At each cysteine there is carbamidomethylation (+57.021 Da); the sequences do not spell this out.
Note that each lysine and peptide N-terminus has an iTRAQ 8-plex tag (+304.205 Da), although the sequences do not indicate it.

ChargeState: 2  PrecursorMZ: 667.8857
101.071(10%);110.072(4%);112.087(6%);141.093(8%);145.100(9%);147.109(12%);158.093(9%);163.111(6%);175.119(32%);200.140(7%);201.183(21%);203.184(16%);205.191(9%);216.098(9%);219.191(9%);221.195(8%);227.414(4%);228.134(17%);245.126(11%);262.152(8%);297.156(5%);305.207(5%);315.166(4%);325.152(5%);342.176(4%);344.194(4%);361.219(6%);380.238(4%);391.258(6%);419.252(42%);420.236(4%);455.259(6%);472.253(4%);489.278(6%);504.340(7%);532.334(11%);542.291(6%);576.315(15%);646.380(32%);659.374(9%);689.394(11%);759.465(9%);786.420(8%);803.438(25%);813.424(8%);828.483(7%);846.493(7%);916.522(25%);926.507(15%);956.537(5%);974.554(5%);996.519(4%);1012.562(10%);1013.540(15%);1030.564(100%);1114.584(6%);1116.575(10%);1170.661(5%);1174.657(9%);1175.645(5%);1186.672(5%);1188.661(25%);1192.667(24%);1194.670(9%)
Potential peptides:
1) NLNLSQVSR (confident)
Elemental formula: C49[13C]7H99N18[15N]O18
Monoisotopic mass: 1333.7621 Da
Share of listed intensity explained: 48%
Bond coverage: 8 of 8
Protein's organism: Capra hircus
Precursor neutral mass: 1333.757 Da
Stretches of unproven order: none
Peak assignments:
101.071: imm. Q
112.087: imm. R-NH3
158.093: y1-NH3
175.119: y1
200.140: internal LN-CO
216.098: internal SQ
228.134: internal LN
245.126: y2-NH3
262.152: y2
297.156: internal NLS-H2O
315.166: internal NLS
344.194: y3-NH3
361.219: y3
391.258: a1
419.252: b1
472.253: y4-NH3
489.278: y4
504.340: a2
532.334: b2
576.315: y5
646.380: b3
659.374: precursor-NH3^2+
689.394: y6
759.465: b4
786.420: y7-NH3
803.438: y7
828.483: b5-H2O
846.493: b5
916.522: y8
956.537: b6-H2O
974.554: b6

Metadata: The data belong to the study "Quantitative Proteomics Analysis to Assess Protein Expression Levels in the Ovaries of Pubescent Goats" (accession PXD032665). The sample was taken from Capra hircus. Recorded for this sample: strain: Anhui white goat; material: ovary; itraq mix: prepubertal and pubertal ovaries. Digested with trypsin. Source instrument: Q Exactive HF.